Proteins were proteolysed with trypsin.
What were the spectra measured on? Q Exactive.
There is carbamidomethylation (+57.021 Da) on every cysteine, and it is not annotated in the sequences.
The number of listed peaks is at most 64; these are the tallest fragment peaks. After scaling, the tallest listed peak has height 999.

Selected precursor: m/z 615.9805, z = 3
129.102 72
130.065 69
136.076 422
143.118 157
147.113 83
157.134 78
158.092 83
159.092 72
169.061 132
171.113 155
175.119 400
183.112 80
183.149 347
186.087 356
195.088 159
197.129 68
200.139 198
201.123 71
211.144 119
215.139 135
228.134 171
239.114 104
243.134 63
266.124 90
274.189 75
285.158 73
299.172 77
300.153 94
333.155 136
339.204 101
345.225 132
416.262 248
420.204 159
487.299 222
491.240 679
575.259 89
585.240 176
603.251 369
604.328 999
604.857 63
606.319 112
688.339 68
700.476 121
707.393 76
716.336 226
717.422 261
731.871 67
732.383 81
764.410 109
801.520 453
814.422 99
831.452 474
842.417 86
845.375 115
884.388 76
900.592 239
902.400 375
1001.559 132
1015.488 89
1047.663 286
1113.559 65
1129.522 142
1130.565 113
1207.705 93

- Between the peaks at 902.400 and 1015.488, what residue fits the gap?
  Spacing 113.088 -> leucine or isoleucine (L/I), residue mass 113.084.

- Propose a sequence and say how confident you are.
  GHASSYIEGLNILANMR
Match probability: 99%
Other possibilities: none close

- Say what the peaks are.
  136.076 imm Y, 143.118 internal-GL-28, 158.092 y1-17, 171.113 internal-GL, 175.119 y1, 195.088 b2, 200.139 internal-LN-28, 215.139 internal-IE-28, 228.134 internal-LN, 243.134 internal-IE, 266.124 b3, 285.158 internal-GLN, 299.172 internal-LAN, 420.204 y3, 491.240 y4, 575.259 a6, 585.240 b6-18, 603.251 b6, 604.328 y5, 688.339 a7, 716.336 b7, 814.422 y7-17, 831.452 y7, 845.375 b8, 884.388 b9-18, 902.400 b9, 1001.559 y9, 1015.488 b10, 1113.559 y10-17, 1129.522 b11
Probable co-eluting peptide: GQFVTTVLLVR, 2+, precursor 616.87. Ions: 186.087 b2, 274.189 y2, 333.155 b3, 700.476 y6, 801.520 y7, 900.592 y8, 1047.663 y9